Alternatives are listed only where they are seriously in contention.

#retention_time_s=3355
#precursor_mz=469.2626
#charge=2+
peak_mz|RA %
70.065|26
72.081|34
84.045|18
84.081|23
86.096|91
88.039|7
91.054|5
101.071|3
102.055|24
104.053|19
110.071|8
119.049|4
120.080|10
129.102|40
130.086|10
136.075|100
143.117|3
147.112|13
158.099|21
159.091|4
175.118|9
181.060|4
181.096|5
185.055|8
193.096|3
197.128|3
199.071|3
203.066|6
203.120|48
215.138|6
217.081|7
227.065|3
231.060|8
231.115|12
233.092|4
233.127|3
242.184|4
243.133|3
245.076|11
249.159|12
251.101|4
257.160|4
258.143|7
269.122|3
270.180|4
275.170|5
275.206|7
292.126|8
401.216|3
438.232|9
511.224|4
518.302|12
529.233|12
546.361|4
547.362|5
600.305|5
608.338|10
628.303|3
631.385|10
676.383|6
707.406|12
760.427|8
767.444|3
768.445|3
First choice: MVVGIYQK
ID confidence: 98%
Other candidates: -
Mods: none; Chemical formula: C43H72N10O11S; Error: +0.4 ppm; Backbone bonds with an ion: 5 of 7; Protein: DUOX (MEDL_49122, A0A8S3TSJ0); Precursor neutral mass: 936.511 Da
Ions assigned: V immonium (72.081), Q-NH3 immonium (84.045), K-NH3 immonium (84.081), L/I immonium (86.096), Q immonium (101.071), M immonium (104.053), y1-H2O (129.102), y1-NH3 (130.086), Y immonium (136.075), y1 (147.112), a2 (203.120), b2 (231.115), y2-H2O (257.160), y2-NH3 (258.143), int VGI (270.180), y2 (275.170), int YQ (292.126), y3 (438.232), y5 (608.338), y6 (707.406)

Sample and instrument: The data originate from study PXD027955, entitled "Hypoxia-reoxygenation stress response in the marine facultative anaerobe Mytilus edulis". Sample from Mytilus edulis. The sample: material: digestive gland mitochondria; extract: phosphoprotein enrichment; treatment: hypoxia-reoxygenation (10 min anoxia, 15 min reoxygenation). Enzyme: trypsin. Which instrument? Q Exactive.